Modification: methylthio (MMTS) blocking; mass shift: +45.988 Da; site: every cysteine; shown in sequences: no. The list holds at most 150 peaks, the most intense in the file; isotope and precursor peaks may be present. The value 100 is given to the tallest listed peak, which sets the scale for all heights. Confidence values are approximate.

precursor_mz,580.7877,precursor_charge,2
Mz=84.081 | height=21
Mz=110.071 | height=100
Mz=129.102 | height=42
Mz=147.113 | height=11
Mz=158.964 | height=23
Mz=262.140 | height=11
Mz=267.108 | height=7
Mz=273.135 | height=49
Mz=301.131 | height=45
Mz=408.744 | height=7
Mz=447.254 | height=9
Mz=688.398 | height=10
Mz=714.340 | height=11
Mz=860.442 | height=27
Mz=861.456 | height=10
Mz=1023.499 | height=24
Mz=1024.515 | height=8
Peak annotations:
147.113	y1 +K
262.140	y2 +D
447.254	y4 +GK
688.398	y6 +LQ
860.442	y8 +GD
1023.499	y9 +Y
301.131	b2 +HY
129.102	y1-H2O
273.135	a2
84.081	K-NH3 immonium
110.071	H immonium
ID: HYGDLQGKDK (confidence 99%)
Modifications: none
Bonds covered: 6 of 9
Source protein: Phosphoglycerate mutase 1 (GPM1, P00950)
Residues: 89-98
Species: Saccharomyces cerevisiae
Residues the ladder does not order: G3-D4, L5-Q6, G7-K8

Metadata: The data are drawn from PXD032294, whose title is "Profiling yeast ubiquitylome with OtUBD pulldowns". Source organism: Saccharomyces cerevisiae. Sample details: material: whole cell lysate, affinity pulldown eluate; medium: YPD; time: mid-exponential phase. The digestion used trypsin. Note that the instrument was Q Exactive.